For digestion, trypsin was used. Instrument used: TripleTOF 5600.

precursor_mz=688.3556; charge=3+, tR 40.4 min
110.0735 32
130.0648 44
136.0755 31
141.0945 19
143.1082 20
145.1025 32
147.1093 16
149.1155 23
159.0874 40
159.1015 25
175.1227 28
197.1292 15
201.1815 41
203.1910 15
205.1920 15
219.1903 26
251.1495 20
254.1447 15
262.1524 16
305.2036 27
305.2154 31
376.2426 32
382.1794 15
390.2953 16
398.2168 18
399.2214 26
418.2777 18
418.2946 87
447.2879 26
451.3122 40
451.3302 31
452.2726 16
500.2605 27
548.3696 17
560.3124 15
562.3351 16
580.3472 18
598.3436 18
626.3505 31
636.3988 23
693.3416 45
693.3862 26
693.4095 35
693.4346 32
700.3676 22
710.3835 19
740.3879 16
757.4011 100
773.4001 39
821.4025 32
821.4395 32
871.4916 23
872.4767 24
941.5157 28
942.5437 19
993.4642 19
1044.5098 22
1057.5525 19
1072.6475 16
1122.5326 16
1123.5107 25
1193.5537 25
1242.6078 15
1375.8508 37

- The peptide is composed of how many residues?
  Length: 15 residues.

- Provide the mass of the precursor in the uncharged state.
  In daltons, 2062.045, from (m/z − 1.00728) × 3.

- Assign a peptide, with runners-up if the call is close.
  1. (itraq8)-IC(cam)DQWDALGSLTHSR, 0.90

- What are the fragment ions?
  110.0735 -> immonium H, 262.1524 -> y2, 382.1794 -> y3-NH3, 390.2953 -> a1, 418.2946 -> b1, 500.2605 -> y4, 560.3124 -> b2-H2O, 693.3416 -> b3, 700.3676 -> y6, 757.4011 -> y7, 821.4025 -> b4, 941.5157 -> y9, 1122.5326 -> b6, 1193.5537 -> b7, 1242.6078 -> y11

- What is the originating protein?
  Actinin alpha 4 (ACTN4, A0ABI8AA22), residues 611 to 625.